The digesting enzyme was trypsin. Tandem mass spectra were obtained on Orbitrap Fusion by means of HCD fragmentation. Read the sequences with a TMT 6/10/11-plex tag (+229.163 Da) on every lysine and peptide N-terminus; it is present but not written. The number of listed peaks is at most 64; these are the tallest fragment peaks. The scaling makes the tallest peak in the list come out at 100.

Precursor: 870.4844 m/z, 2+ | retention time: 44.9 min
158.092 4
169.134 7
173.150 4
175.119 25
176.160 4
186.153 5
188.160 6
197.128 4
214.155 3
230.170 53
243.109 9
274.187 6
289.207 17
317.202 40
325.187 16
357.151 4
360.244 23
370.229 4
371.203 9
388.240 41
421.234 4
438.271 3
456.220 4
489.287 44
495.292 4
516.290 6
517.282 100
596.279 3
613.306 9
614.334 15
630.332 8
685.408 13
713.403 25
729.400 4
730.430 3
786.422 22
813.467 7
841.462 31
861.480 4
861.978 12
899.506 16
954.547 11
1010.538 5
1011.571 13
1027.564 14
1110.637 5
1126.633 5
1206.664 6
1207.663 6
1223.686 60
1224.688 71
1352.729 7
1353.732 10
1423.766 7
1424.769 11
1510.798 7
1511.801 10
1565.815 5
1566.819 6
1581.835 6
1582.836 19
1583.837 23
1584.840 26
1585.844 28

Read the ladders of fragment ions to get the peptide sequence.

The precursor sits at m/z 870.4844 with charge 2+, so the neutral mass is 1738.954 Da.

The y ions, taken from the C-terminus, build up from water plus a proton (19.018):
y1 175.119: +156.101 = R
y2 274.187: +99.068 = V
y4 516.290: +242.103 = perhaps N + Q (order unknown)
y5 630.332: +114.042 = N
y6 729.400: +99.068 = V
y7 786.422: +57.022 = G
y8 899.506: +113.084 = L/I
y9 1027.564: +128.058 = Q
y10 1126.633: +99.069 = V
y11 1223.686: +97.053 = P
y13 1423.766: +200.080 = perhaps A + E, or C + P (order unknown)
From the final y ion to the full peptide (MH+): 316.20 = S with the terminal +229.16

b ladder as read from the N-terminus, with a proton (1.007) as the base:
b1 317.202: +316.195 = S with the terminal +229.16
b2 388.240: +71.038 = A
b3 517.282: +129.042 = E
b4 614.334: +97.052 = P
b5 713.403: +99.069 = V
b6 841.462: +128.059 = Q
b7 954.547: +113.085 = L/I
b8 1011.571: +57.024 = G
b9 1110.637: +99.066 = V
b10 1224.688: +114.051 = N
b11 1352.729: +128.041 = Q
(MH+ - H2O) less the final b ion: 369.22 = a gap, left open

Joining the ladders at b 1352.729 and y 274.187: 114.05 = N

The matching sequence is SAEPVQLGVNQNVR, which has a calculated mass of 1738.953 Da. Note that the steps do not separate L from I.

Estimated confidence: very high
Ions assigned:
y1 175.119
y2 274.187
y4 516.290
y5 630.332
y6 729.400
y7 786.422
y8 899.506
y9 1027.564
y10 1126.633
y11 1223.686
y13 1423.766
b1 317.202
b2 388.240
b3 517.282
b4 614.334
b5 713.403
b6 841.462
b7 954.547
b8 1011.571
b9 1110.637
b10 1224.688
b11 1352.729
y1-NH3 158.092
y3-NH3 371.203
y5-NH3 613.306
y9-NH3 1010.538
b2-H2O 370.229
b10-H2O 1206.664
b10-NH3 1207.663
a1 289.207
a2 360.244
a3 489.287
a5 685.408
a6 813.467
prec-H2O++ 861.480
prec-NH3++ 861.978
int(PV-CO) 169.134
int(PV) 197.128
int(NQ) 243.109
int(PVQ) 325.187
int(NQN) 357.151
int(PVQL) 438.271
int(VNQN) 456.220
int(PVQLG) 495.292
tag ion 230.170
b11 isotope 1353.732
y13 isotope 1424.769